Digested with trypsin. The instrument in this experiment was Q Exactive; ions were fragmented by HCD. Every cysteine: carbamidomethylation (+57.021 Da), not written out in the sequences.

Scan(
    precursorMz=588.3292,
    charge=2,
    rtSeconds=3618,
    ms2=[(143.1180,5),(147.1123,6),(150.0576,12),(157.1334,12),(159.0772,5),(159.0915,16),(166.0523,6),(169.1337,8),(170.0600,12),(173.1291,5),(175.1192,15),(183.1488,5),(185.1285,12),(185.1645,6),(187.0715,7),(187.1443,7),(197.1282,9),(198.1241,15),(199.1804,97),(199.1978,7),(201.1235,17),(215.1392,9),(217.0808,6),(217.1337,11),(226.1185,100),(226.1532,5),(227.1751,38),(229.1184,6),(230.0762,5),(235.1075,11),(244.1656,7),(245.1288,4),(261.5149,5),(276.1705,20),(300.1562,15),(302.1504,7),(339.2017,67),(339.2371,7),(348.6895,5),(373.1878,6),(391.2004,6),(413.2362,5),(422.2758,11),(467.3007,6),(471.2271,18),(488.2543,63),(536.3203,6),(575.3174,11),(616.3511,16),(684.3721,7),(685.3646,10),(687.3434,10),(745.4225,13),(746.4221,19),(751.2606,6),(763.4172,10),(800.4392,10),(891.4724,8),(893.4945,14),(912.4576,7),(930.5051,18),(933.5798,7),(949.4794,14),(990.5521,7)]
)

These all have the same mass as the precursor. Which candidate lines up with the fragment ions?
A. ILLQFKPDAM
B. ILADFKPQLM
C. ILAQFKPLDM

B - ILADFKPQLM. b and y ions matched in the spectrum: 3 for A, 8 for B and 3 for C.

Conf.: 99%
Identified fragments:
150.0576  y1
199.1804  a2
227.1751  b2
300.1562  int LAD
339.2017  int PQL
373.1878  y3-H2O
391.2004  y3
413.2362  b4
467.3007  int KPQL
471.2271  y4-NH3
488.2543  y4
616.3511  y5
763.4172  y6
949.4794  y8